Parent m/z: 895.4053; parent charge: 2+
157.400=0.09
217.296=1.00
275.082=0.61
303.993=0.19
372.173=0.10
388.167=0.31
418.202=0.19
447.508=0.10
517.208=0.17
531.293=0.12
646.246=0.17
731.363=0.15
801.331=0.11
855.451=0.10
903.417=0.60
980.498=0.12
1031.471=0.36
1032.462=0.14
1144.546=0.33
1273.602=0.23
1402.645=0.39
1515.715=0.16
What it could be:
#1 NC(+57.02)LEELQGDAELQDR (very strong)
PTMs: carbamidomethylation on C2; Elemental formula: C71H116N22O30S; Calculated monoisotopic mass: 1788.7948 Da; Precursor mass error: +0.7 ppm; Backbone bonds with an ion: 9 of 14; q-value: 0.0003; Protein: RD3 domain-containing protein (wu:fk56e01, A3KNK2); Location: 126-140; Measured neutral mass: 1788.796 Da; Order not shown by the fragments: N1-C2, G8-D9, A10-E11, Q13-R15
Peak labels: [(275.082, "b2"), (903.417, "y8"), (1402.645, "y12"), (1031.471, "y9"), (1144.546, "y10"), (388.167, "b3"), (1273.602, "y11"), (418.202, "y3"), (517.208, "b4"), (646.246, "b5"), (1515.715, "y13"), (731.363, "y6"), (531.293, "y4")]

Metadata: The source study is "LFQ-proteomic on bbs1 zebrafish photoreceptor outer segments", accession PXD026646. The sample derives from Danio rerio. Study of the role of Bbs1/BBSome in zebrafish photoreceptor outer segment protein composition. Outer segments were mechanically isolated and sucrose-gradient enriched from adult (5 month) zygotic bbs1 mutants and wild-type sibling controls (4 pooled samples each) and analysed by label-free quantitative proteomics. The protease here was trypsin. Acquisition: HCD on Q Exactive HF.